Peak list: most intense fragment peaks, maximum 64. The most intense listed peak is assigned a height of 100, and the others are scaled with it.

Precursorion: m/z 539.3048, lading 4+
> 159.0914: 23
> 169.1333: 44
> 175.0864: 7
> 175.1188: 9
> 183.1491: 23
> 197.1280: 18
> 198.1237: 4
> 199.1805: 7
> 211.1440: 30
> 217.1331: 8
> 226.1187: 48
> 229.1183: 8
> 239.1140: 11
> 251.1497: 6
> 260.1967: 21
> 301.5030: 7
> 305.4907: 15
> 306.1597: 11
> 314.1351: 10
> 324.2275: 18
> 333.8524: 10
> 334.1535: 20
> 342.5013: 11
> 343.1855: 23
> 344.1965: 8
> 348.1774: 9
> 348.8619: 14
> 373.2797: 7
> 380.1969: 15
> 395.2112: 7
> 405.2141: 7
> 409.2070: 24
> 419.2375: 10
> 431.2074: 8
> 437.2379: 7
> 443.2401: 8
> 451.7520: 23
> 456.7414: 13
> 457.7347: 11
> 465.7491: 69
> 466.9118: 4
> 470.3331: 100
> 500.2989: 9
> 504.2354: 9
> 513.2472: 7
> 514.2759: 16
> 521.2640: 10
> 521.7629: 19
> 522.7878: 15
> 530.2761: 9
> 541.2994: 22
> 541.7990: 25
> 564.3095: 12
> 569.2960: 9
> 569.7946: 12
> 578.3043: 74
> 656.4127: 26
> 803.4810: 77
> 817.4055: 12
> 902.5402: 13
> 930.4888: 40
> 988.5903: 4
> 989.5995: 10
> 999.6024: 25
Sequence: HTHQK(+114.04)ALPQPVFWPLLK [0.99]
Elemental formula: C103H156N28O23
Monoisotopic mass: 2153.1898 Da
Precursor error: +0.1 ppm
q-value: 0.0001
From protein: Pleckstrin homology domain-containing family M member 1 (Plekhm1, Q7TSI1)
Position in protein: 77-93
Taxon: Mus musculus
Measured neutral mass: 2153.190 Da
Residues the ladder does not order: H1-T2, H3-Q4, K5-A6, P10-V11, L16-K17
Explained peaks:
> 159.0914: 23 = Imm-W
> 169.1333: 44 = internal PV-CO
> 175.0864: 7 = ?
> 175.1188: 9 = ?
> 183.1491: 23 = internal LP-CO
> 197.1280: 18 = internal PV
> 198.1237: 4 = internal PQ-CO
> 199.1805: 7 = ?
> 211.1440: 30 = internal LP
> 217.1331: 8 = ?
> 226.1187: 48 = internal PQ
> 229.1183: 8 = ?
> 239.1140: 11 = b2
> 251.1497: 6 = ?
> 260.1967: 21 = y2
> 301.5030: 7 = ?
> 305.4907: 15 = ?
> 306.1597: 11 = internal FW-CO
> 314.1351: 10 = ?
> 324.2275: 18 = internal PLL
> 333.8524: 10 = ?
> 334.1535: 20 = internal FW
> 342.5013: 11 = ?
> 343.1855: 23 = b8³⁺
> 344.1965: 8 = internal PVF
> 348.1774: 9 = a3
> 348.8619: 14 = ?
> 373.2797: 7 = y3
> 380.1969: 15 = ?
> 395.2112: 7 = ?
> 405.2141: 7 = ?
> 409.2070: 24 = b6²⁺
> 419.2375: 10 = ?
> 431.2074: 8 = internal FWP
> 437.2379: 7 = ?
> 443.2401: 8 = ?
> 451.7520: 23 = ?
> 456.7414: 13 = b7-H2O²⁺
> 457.7347: 11 = ?
> 465.7491: 69 = b7²⁺
> 466.9118: 4 = ?
> 470.3331: 100 = y4
> 500.2989: 9 = ?
> 504.2354: 9 = b4
> 513.2472: 7 = ?
> 514.2759: 16 = b8²⁺
> 521.2640: 10 = ?
> 521.7629: 19 = ?
> 522.7878: 15 = ?
> 530.2761: 9 = internal PVFW
> 541.2994: 22 = ?
> 541.7990: 25 = ?
> 564.3095: 12 = ?
> 569.2960: 9 = b9-H2O²⁺
> 569.7946: 12 = b9-NH3²⁺
> 578.3043: 74 = b9²⁺
> 656.4127: 26 = y5
> 803.4810: 77 = y6
> 817.4055: 12 = b6
> 902.5402: 13 = ?
> 930.4888: 40 = b7
> 988.5903: 4 = ?
> 989.5995: 10 = ?
> 999.6024: 25 = y8

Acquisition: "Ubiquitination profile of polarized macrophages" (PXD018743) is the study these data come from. The biological source of the sample is Mus musculus. Sample details: material: macrophages; treatment: vehicle (PBS); extract: K-ε-GG ubiquitin remnant peptide enrichment. Digestion protease: trypsin. Acquisition: HCD on Q Exactive.